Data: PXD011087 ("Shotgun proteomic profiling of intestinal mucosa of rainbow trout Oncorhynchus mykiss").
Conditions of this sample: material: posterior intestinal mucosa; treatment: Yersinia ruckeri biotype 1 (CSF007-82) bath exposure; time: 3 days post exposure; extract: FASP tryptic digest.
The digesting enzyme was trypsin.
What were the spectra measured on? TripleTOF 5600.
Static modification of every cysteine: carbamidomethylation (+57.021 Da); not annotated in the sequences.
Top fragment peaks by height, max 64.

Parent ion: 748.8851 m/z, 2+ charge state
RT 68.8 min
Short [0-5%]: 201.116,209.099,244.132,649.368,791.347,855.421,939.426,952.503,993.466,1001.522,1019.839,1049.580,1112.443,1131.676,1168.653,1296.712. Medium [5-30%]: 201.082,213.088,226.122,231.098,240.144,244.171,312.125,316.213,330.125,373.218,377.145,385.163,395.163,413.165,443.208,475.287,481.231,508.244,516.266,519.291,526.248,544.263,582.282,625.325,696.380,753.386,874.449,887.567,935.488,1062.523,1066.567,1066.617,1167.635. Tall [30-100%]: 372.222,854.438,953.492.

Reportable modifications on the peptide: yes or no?
No, there is none to report.

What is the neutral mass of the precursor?
With 1.00728 as the proton mass, (m/z − 1.00728) × 2 = 1495.756 Da.

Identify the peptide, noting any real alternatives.
EAETLVTSFFPQK (prob. 0.99)

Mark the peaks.
372.222 y(3), 519.291 y(4), 753.386 y(6), 854.438 y(7), 953.492 y(8), 1066.567 y(9), 1167.635 y(10), 330.125 b(3), 544.263 b(5), 935.488 y(8)-18, 1049.580 y(9)-17, 312.125 b(3)-18, 413.165 b(4)-18, 526.248 b(5)-18, 625.325 b(6)-18, 516.266 a(5), 213.088 internal ET-18, 231.098 internal ET

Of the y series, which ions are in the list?
y3, y4, y6, y7, y8, y9 and y10.